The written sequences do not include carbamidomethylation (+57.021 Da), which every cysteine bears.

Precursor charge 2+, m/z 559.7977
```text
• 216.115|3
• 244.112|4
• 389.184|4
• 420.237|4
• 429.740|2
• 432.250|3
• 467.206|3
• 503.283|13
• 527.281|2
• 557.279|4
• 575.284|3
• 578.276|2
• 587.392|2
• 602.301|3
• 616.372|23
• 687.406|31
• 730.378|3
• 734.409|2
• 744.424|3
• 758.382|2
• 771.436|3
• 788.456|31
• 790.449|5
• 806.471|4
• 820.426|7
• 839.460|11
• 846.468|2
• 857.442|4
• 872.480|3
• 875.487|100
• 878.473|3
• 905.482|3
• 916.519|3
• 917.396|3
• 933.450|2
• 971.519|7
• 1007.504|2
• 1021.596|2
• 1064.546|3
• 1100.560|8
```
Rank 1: GWSTAIADAVK, high, 99%
Mods: none
Chemical formula: C50H79N13O16
Calculated mass: 1117.5768 Da
Error: +3.6 ppm
Backbone bonds with an ion: 6 of 10
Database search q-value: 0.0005
Measured neutral mass: 1117.581 Da
Stretches of unproven order: G1-W2, D8-K11
Identified fragments:
a_2: 216.115
b_2: 244.112
y_9-NH3^2: 429.740
y_4: 432.250
y_5: 503.283
y_6: 616.372
y_7: 687.406
y_8-NH3: 771.436
y_8: 788.456
y_9: 875.487

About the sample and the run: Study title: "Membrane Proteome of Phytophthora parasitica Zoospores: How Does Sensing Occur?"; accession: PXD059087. The material is from Phytophthora nicotianae. The sample: material: zoospore flagella membrane fraction; time: zoospore stage; medium: V8 liquid medium, then 2% water agar for 7 days, zoospores released in water; extract: membrane-enriched (Mem-PER), SDS-PAGE gel band in-gel tryptic digest. Proteolysis: trypsin. Which instrument? timsTOF Pro.